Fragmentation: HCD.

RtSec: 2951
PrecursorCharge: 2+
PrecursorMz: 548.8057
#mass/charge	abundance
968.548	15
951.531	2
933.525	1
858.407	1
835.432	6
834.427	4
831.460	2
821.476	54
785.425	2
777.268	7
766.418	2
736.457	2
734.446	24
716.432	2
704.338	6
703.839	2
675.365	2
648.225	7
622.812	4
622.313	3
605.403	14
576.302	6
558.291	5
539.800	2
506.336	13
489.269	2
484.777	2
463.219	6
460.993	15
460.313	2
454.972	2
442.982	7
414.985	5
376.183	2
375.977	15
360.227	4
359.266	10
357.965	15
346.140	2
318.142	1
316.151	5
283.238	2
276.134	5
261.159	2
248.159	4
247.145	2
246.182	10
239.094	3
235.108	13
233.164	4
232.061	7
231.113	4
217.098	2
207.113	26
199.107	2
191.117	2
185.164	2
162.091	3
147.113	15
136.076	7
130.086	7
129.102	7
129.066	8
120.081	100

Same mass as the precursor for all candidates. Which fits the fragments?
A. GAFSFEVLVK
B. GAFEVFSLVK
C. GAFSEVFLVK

Chosen: C (GAFSEVFLVK).

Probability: 0.99
Ions assigned: {"imm. F": 120.081, "y7": 821.476, "internal-FS-CO": 207.113, "y6": 734.446, "y8": 968.548, "y1": 147.113, "y5": 605.403, "internal-FS": 235.108, "y4": 506.336, "y3": 359.266, "y2": 246.182, "b2": 129.066, "y1-H2O": 129.102, "y1-NH3": 130.086, "internal-FSEV": 463.219, "b3": 276.134, "internal-SEV": 316.151, "internal-FL-CO": 233.164, "internal-VFL": 360.227, "internal-EVFL": 489.269, "internal-VF": 247.145, "y6-H2O": 716.432, "precursor-H2O^2": 539.800, "internal-FL": 261.159, "y8^2": 484.777, "internal-FS-H2O": 217.098}